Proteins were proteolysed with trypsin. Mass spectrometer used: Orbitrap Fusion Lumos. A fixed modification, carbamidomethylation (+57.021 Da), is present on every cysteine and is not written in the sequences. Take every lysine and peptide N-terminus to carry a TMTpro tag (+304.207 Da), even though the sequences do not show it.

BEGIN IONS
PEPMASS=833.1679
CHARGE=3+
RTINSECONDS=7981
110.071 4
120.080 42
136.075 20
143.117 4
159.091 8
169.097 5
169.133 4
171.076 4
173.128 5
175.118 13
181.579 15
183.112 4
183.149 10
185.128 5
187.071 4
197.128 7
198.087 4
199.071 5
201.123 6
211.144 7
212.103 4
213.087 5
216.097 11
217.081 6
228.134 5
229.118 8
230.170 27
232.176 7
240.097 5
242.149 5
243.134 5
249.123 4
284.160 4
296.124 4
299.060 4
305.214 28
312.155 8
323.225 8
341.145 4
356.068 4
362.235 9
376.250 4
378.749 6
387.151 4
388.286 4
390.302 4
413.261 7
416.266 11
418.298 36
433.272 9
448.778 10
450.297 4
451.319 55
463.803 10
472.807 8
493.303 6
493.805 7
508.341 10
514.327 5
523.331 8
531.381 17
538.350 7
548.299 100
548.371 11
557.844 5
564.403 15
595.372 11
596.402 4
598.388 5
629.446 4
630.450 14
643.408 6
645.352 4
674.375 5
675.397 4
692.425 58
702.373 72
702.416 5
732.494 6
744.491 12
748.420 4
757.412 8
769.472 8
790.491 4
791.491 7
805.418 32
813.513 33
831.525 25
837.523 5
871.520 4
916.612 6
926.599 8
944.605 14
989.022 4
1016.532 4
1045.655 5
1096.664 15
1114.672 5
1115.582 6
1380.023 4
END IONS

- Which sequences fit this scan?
  ILVNSITSLVNTFVPSGK (0.99)

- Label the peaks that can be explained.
  451.32 = y1, 508.34 = y2, 595.37 = y3, 692.43 = y4, 791.49 = y5, 418.30 = b1, 531.38 = b2, 630.45 = b3, 744.49 = b4, 831.53 = b5, 944.61 = b6, 1045.66 = b7, 675.40 = y4-NH3, 813.51 = b5-H2O, 926.60 = b6-H2O, 1114.67 = b8-H2O, 390.30 = a1, 916.61 = a6, 284.16 = internal VPS, 120.08 = F immonium, 305.21 = tag ion

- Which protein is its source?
  Acid ceramidase (Asah1, Q9WV54), residues 74 to 91.

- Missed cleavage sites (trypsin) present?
  Zero.